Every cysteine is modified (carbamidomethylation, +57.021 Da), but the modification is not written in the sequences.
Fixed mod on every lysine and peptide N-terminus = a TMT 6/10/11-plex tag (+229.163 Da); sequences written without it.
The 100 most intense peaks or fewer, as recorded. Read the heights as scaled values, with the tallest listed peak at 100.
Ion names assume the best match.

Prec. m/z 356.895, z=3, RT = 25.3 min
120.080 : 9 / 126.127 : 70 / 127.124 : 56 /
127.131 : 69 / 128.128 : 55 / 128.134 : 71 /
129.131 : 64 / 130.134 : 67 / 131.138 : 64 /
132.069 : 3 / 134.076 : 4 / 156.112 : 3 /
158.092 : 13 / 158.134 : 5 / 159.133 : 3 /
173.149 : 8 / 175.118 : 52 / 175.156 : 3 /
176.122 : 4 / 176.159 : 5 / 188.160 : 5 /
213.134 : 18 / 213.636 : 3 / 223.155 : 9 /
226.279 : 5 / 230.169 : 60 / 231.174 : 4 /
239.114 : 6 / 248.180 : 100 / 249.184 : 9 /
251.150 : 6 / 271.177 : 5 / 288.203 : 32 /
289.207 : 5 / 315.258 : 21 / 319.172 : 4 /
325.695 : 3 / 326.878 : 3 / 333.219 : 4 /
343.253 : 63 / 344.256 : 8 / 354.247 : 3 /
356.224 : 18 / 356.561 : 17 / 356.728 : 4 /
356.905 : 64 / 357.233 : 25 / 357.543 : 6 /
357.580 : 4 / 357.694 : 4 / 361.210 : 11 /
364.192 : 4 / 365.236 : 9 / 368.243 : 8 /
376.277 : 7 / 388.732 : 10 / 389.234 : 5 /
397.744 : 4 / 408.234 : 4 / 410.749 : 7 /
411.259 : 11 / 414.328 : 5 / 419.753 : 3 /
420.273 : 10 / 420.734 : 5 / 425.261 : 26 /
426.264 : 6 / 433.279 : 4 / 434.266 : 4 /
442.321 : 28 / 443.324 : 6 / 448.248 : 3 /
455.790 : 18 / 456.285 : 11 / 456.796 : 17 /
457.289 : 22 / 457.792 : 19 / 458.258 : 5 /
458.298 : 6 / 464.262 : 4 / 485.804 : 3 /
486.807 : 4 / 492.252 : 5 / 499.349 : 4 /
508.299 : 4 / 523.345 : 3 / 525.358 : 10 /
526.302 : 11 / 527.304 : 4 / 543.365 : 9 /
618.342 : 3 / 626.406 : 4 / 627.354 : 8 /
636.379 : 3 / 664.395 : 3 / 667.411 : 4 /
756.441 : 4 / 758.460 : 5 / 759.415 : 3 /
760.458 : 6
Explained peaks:
* 175.118 = y1
* 288.203 = y2
* 425.261 = y3
* 213.134 = y3²⁺
* 526.302 = y4
* 627.354 = y5
* 343.253 = b1
* 442.321 = b2
* 543.365 = b3
* 158.092 = y1-NH3
* 271.177 = y2-NH3
* 408.234 = y3-NH3
* 508.299 = y4-H2O
* 525.358 = b3-H2O
* 626.406 = b4-H2O
* 315.258 = a1
* 414.328 = a2
* 230.169 = whole tag
* 126.127 = reporter
* 127.124 = reporter
* 127.131 = reporter
* 128.128 = reporter
* 128.134 = reporter
* 129.131 = reporter
* 130.134 = reporter
* 131.138 = reporter
* 176.122 = y1 M+1
* 213.636 = y3²⁺ M+1
* 231.174 = whole tag M+1
* 289.207 = y2 M+1
* 344.256 = b1 M+1
* 426.264 = y3 M+1
* 443.324 = b2 M+1
* 527.304 = y4 M+1
Possible peptides: {"IVTTHIR": "almost certain, 99%"}
Molecular formula: C45[13C]4H86N13[15N]O12; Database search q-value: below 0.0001; Precursor neutral mass: 1067.663 Da; Residues whose order the peaks leave open: none

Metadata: The sample was taken from Homo sapiens. Recorded for this sample: strain: SaOS-2; material: osteosarcoma cells; tmt mix: MST4 overexpression and empty vector control, three replicates each. Protease used: trypsin. Recorded with HCD fragmentation (instrument: Orbitrap Fusion).